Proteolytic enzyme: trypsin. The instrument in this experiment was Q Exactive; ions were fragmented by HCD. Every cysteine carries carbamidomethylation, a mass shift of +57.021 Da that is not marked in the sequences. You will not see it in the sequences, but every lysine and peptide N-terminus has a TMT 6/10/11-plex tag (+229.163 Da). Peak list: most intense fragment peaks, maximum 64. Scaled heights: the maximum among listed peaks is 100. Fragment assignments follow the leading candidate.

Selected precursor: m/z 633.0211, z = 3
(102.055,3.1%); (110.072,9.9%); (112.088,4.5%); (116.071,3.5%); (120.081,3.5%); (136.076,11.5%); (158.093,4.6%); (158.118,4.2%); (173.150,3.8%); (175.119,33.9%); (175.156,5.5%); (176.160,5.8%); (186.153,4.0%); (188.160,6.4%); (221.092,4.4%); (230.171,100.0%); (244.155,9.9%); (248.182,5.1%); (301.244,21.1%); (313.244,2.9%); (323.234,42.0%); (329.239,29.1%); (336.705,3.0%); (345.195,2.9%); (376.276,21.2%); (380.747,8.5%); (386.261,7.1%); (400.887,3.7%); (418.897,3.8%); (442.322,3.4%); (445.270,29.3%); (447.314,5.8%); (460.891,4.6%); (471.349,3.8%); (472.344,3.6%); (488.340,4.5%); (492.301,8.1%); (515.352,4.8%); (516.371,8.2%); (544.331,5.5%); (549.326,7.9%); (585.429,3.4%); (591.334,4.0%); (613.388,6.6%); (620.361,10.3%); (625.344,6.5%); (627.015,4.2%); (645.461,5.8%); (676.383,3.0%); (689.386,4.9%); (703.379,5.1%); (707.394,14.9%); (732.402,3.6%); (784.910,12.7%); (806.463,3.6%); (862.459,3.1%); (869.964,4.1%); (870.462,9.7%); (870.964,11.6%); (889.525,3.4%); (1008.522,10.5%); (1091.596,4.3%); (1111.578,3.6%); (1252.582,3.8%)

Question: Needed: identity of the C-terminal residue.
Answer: Arginine [R].

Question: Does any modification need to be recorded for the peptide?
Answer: The answer is no.

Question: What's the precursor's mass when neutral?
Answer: Neutral mass = 3 × (m/z − 1.00728) = 1896.041 Da.

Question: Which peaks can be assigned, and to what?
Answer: 175.119 y1 +R, 645.461 y3 +LK, 323.234 y3++, 380.747 y4++ +D, 889.525 y5 +E, 445.270 y5++, 1091.596 y7 +SD, 703.379 y11++, 784.910 y12++ +Y, 329.239 b1 +V, 492.301 b2 +Y, 549.326 b3 +G, 620.361 b4 +A, 707.394 b5 +S, 806.463 b6 +V, 1008.522 b8 +SD, 1252.582 b10 +ED, 158.093 y1-NH3, 515.352 y2-NH3, 689.386 b5-H2O, 301.244 a1, 627.015 precursor-H2O+++, 221.092 YG internal, 471.349 LK internal, 102.055 imm. E, 112.088 imm. R-NH3, 136.076 imm. Y, 230.171 tag ion

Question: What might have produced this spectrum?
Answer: VYGASVSDEDLKR
Certainty: 99%
Other contenders: n/a

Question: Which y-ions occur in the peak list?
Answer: y1, y3, y4, y5, y7, y11 and y12.